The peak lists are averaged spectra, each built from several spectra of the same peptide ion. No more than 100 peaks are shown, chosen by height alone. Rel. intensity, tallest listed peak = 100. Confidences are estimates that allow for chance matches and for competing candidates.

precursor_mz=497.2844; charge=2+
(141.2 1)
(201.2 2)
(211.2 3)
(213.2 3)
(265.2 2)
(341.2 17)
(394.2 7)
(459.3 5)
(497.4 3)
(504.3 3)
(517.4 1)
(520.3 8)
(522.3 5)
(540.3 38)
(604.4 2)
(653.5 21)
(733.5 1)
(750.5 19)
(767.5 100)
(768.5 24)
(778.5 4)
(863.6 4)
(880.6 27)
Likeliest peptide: LLNLYETK [high, 99%]
Modifications: none
Monoisotopic mass: 992.5542 Da
Matched intensity: 85%
Stretches of unproven order: Y5-K8
Interpreted peaks: 540.3 y4, 653.5 y5 +L, 767.5 y6 +N, 880.6 y7 +L, 341.2 b3 +LLN, 522.3 y4-H2O, 750.5 y6-NH3, 863.6 y7-NH3, 768.5 y6 M+1

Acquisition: Taxonomy: Zea mays. Spectra were acquired by HCD fragmentation. Fragment masses are of low resolution, good to about 0.5 m/z.